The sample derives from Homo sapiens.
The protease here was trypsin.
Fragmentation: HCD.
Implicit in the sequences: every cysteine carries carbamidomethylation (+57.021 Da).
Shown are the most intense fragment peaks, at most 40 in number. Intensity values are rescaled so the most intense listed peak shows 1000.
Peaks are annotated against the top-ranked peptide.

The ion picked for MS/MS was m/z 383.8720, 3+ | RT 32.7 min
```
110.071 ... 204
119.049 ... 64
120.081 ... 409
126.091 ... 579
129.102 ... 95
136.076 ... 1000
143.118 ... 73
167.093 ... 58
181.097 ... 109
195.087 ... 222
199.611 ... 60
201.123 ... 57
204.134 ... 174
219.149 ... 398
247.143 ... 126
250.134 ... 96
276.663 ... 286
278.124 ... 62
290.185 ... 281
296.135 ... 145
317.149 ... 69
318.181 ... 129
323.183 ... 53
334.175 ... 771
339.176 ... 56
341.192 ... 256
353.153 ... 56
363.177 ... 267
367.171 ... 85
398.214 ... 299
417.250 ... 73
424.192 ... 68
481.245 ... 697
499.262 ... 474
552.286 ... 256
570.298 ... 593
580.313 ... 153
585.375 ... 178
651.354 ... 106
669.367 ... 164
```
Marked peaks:
204.134: y2
341.192: y3
398.214: y4
199.611: y4^2+
499.262: y5
250.134: y5^2+
570.298: y6
669.367: y7
334.175: b2
481.245: b3
580.313: b4
651.354: b5
129.102: y1-H2O
323.183: y3-H2O
552.286: y6-H2O
317.149: b2-NH3
167.093: internal GH-CO
195.087: internal GH
219.149: internal FV-CO
247.143: internal FV
278.124: internal TGH-H2O
296.135: internal TGH
318.181: internal FVA
353.153: internal TGHG
367.171: internal ATGH
110.071: immonium H
120.081: immonium F
136.076: immonium Y
Best candidate: [Acetyl]-YKFVATGHGK
Conf.: confident
Calculated mass: 1148.5978 Da
Precursor mass error: -3.2 ppm
Bond coverage: 7 of 9
Source protein: Lymphocyte-specific protein 1 (LSP1, P33241)
Protein positions: 318-327
Organism: Homo sapiens
Measured neutral mass: 1148.594 Da
Order taken from the database: Y1-K2, G9-K10